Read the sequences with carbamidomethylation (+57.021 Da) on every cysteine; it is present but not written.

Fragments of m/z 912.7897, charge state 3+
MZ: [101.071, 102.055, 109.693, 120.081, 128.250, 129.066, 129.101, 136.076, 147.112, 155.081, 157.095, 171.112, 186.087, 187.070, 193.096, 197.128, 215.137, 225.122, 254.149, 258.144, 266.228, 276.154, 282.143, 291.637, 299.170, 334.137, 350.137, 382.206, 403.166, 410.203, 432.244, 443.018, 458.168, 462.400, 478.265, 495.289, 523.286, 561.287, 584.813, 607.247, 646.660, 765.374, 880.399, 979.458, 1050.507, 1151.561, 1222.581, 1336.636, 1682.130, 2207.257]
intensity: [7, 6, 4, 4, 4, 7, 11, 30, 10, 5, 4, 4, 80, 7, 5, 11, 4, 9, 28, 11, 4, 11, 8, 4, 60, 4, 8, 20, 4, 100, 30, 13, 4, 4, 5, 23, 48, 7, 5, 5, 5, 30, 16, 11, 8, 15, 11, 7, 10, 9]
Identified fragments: 147.11 (y1), 276.15 (y2), 432.24 (y4), 561.29 (y5), 765.37 (y7), 880.40 (y8), 979.46 (y9), 1050.51 (y10), 1151.56 (y11), 1222.58 (y12), 225.12 (b2), 282.14 (b3), 410.20 (b4), 523.29 (b5), 129.10 (y1-H2O), 258.14 (y2-H2O), 197.13 (a2), 254.15 (a3), 382.21 (a4), 495.29 (a5), 157.10 (int GV), 171.11 (int IG), 186.09 (int GQ), 187.07 (int EG), 215.14 (int LT), 299.17 (int IGQ), 334.14 (int GFE), 101.07 (Imm-Q), 102.06 (Imm-E), 120.08 (Imm-F), 136.08 (Imm-Y)
Proposed peptide: [-17.0265]-QIGQILTSEGYEVIATAVDGFEGVEK (high, 99%)
Modifications: cyclisation to pyroglutamate on the N-terminus; Elemental formula: C122H190N28O43; Theoretical neutral mass: 2735.3542 Da; Precursor error: -2.5 ppm; Measured neutral mass: 2735.347 Da; Order taken from the database: Q1-I2, L6-I14, G20-F21, G23-V24

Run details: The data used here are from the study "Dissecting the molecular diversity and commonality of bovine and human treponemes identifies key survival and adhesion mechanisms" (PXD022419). Recorded for this sample: material: cell pellet. Proteins were digested with trypsin. Instrument: Q Exactive.